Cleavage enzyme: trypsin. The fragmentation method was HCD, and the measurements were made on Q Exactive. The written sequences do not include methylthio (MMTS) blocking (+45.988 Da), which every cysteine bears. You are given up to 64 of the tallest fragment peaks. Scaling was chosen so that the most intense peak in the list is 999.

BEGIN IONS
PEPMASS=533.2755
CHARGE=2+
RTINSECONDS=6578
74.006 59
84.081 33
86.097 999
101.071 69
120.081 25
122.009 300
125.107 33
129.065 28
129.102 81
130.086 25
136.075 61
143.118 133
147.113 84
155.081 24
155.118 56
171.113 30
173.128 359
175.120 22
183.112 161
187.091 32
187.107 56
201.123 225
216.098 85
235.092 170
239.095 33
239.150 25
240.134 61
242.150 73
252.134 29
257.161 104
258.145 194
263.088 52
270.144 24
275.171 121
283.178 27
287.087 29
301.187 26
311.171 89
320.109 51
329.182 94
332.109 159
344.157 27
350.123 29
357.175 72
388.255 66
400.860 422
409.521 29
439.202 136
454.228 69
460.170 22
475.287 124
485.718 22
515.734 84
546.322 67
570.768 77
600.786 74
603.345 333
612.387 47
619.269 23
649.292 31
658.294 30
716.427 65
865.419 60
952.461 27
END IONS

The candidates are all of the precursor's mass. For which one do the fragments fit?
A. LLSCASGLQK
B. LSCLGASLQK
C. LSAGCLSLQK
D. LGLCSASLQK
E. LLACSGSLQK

Answer B: LSCLGASLQK.

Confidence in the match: near certain, 99%
Peak labels:
84.081: imm. K-NH3
86.097: imm. L/I
101.071: imm. Q
129.065: internal-GA
129.102: y1-H2O
130.086: y1-NH3
143.118: internal-LG-CO
147.113: y1
171.113: internal-LG
173.128: a2
183.112: b2-H2O
201.123: b2
216.098: internal-GAS
235.092: internal-CL-CO
242.150: internal-LQ
257.161: y2-H2O
258.145: y2-NH3
263.088: internal-CL
275.171: y2
311.171: internal-SLQ-H2O
320.109: internal-CLG
329.182: internal-SLQ
332.109: b3-H2O
350.123: b3
388.255: y3
475.287: y4
546.322: y5
603.345: y6
716.427: y7
865.419: y8
952.461: y9